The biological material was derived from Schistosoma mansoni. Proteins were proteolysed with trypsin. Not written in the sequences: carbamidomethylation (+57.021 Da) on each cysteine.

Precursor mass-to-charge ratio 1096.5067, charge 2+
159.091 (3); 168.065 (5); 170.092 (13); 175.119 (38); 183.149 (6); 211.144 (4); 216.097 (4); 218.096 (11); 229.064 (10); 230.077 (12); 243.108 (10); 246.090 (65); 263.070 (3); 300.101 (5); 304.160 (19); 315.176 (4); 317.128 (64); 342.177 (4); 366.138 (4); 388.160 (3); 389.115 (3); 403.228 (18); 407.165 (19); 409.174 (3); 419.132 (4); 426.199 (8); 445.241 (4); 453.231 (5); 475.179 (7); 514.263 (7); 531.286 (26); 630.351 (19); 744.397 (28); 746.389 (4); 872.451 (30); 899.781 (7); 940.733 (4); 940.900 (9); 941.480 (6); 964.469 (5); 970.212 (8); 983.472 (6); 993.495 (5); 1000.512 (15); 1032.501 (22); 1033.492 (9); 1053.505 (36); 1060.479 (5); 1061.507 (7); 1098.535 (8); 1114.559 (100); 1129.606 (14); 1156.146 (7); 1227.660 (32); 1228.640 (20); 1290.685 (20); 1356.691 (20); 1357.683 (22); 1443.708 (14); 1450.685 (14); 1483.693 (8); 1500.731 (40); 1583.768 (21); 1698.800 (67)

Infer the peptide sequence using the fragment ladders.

At charge 2+, a precursor m/z of 1096.5067 gives a neutral mass of 2190.999 Da.

y-ion ladder, read starting at the C-terminus, from H2O plus a proton (19.018):
y1 175.119: +156.101 = R
y2 304.160: +129.041 = E
y3 403.228: +99.068 = V
y4 531.286: +128.058 = Q
y5 630.351: +99.065 = V
y6 744.397: +114.046 = N
y7 872.451: +128.054 = Q
y8 1000.512: +128.061 = Q
y9 1114.559: +114.047 = N
y11 1356.691: +242.132 = perhaps E + L/I, or K + N (order unknown)
y12 1443.708: +87.017 = S
y13 1500.731: +57.023 = G
Interval from the last y ion to the full peptide (MH+): 691.28 = a stretch that the mass alone does not identify

b-ion ladder, read starting at the N-terminus, from a single proton (1.007):
b2 246.090: +245.083 = perhaps M + N (order unknown)
b3 317.128: +71.038 = A

Given the precursor mass, the b ion at 317.128 and the y ion at 1500.731 break bonds that are 375.15 apart: a stretch that the mass alone does not identify

That gives [245.083]A[375.15]GS[242.132]NQQNVQVER; these steps do not settle the rest.

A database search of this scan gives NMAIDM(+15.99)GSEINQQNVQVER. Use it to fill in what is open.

NM weighs 245.083, for the gap of 245.083.
IDM(+15.99) weighs 375.146, for the gap of 375.15.
EI weighs 242.127, for the gap of 242.132.
The peptide's calculated mass is 2191.000 Da.

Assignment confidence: 0.99
Interpreted peaks: 1114.559 = y9 | 1698.800 = y15-CH4SO | 246.090 = b2 | 317.128 = b3 | 1500.731 = y13 | 175.119 = y1 | 872.451 = y7 | 744.397 = y6 | 531.286 = y4 | 1357.683 = y11 iso1 | 1583.768 = y14-CH4SO | 1356.691 = y11 | 304.160 = y2 | 630.351 = y5 | 403.228 = y3 | 1000.512 = y8 | 1443.708 = y12 | 218.096 = a2 | 229.064 = b2-NH3 | 243.108 = NQ internal | 1483.693 = y13-NH3 | 514.263 = y4-NH3 | 983.472 = y8-NH3 | 300.101 = b3-NH3 | 342.177 = QNV internal | 263.070 = DM(+15.99) internal